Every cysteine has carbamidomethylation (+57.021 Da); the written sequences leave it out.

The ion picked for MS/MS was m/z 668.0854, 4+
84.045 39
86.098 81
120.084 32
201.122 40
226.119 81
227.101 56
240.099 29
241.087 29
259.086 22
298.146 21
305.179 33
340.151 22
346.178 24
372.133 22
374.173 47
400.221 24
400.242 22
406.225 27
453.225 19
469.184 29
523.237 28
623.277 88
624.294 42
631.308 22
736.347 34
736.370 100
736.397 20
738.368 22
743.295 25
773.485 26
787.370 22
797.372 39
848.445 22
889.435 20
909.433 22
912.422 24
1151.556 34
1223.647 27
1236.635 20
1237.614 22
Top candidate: TPSYSISSTLNPQAPEFILGCTASK
Assignment confidence: 90%
Modifications: only the fixed ones; Formula: C117H185N29O40S; Error: +2.6 ppm; Matched intensity: 34%; Bond coverage: 6 of 24; Taxon: Homo sapiens
Matched peaks: 305.179 -> y3 | 406.225 -> y4 | 623.277 -> y6 | 736.370 -> y7 | 736.347 -> b7 | 1151.556 -> b11 | 631.308 -> b6-H2O | 84.045 -> Imm-E-H2O | 86.098 -> Imm-L/I

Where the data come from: The analysed material came from Homo sapiens. Tryptic peptides from 4 µg cell lysate, injected onto 2 m monolithic silica C18 capillary column (100 µm i.d.), 8 h gradient at 500 nL/min, TripleTOF 5600. Sample details: material: induced pluripotent stem cells; strain: 32R1-P32. Cleaved with trypsin. Acquisition was done on TripleTOF 5600.